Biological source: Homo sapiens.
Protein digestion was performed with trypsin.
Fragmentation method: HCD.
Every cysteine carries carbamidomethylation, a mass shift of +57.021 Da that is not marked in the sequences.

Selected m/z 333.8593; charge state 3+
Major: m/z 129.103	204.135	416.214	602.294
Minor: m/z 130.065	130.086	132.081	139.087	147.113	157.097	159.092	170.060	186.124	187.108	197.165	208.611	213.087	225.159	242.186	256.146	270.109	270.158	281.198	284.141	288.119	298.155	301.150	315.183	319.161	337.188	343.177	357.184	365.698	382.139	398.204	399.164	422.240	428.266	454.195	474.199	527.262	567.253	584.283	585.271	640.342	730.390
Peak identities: 129.103 (a2), 130.086 (y1-NH3), 139.087 (b2-H2O), 147.113 (y1), 157.097 (b2), 159.092 (Imm-W), 186.124 (y2-H2O), 187.108 (y2-NH3), 204.135 (y2), 208.611 (y4²⁺), 213.087 (int PD), 242.186 (a3), 256.146 (int WP-CO), 270.109 (int PDG), 284.141 (int WP), 301.150 (y3-H2O), 315.183 (int KW), 319.161 (y3), 357.184 (y6-NH3²⁺), 365.698 (y6²⁺), 398.204 (y4-H2O), 399.164 (int WPD), 416.214 (y4), 422.240 (y7²⁺), 428.266 (int LKW), 527.262 (int KWPD), 584.283 (y5-H2O), 585.271 (y5-NH3), 602.294 (y5), 730.390 (y6)
Assignment: GVLKWPDGK 99%
Elemental formula: C47H74N12O12
Precursor mass error: +1.2 ppm
Share of listed intensity explained: 91%
Bonds covered: 7 of 8
Source protein: Alsin (ALS2, Q96Q42)
Precursor neutral mass: 998.556 Da